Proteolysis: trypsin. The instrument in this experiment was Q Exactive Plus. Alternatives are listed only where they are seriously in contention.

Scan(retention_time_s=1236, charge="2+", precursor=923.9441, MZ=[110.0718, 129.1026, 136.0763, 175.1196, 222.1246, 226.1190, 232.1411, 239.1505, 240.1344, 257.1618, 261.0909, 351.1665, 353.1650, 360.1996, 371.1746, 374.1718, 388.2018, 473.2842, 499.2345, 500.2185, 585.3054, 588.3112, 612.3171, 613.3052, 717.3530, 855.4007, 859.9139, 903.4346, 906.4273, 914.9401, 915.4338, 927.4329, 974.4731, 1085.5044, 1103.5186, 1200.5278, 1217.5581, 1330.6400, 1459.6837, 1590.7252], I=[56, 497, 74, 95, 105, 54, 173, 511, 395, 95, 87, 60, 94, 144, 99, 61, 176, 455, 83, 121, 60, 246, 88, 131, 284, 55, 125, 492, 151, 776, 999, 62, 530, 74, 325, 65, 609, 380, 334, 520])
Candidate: QKMELNEAWEDLQGR, 0.99
PTMs: none
Elemental formula: C78H123N23O27S
Theoretical neutral mass: 1845.8679 Da
Bonds covered: 14 of 14
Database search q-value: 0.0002
Precursor neutral mass: 1845.874 Da
Order not shown by the fragments: none
Fragment ions: 175.12: y1, 232.14: y2, 239.15: b2-H2O, 240.13: b2-NH3, 257.16: b2, 261.09: internal-ME, 360.20: y3, 371.17: b3-NH3, 388.20: b3, 473.28: y4, 499.23: b4-H2O, 500.22: b4-NH3, 588.31: y5, 612.32: b5-H2O, 613.31: b5-NH3, 717.35: y6, 855.40: b7-H2O, 859.91: y14++, 903.43: y7, 914.94: precursor-H2O++, 915.43: precursor-NH3++, 927.43: b8-NH3, 974.47: y8, 1085.50: y9-H2O, 1103.52: y9, 1200.53: y10-NH3, 1217.56: y10, 1330.64: y11, 1459.68: y12, 1590.73: y13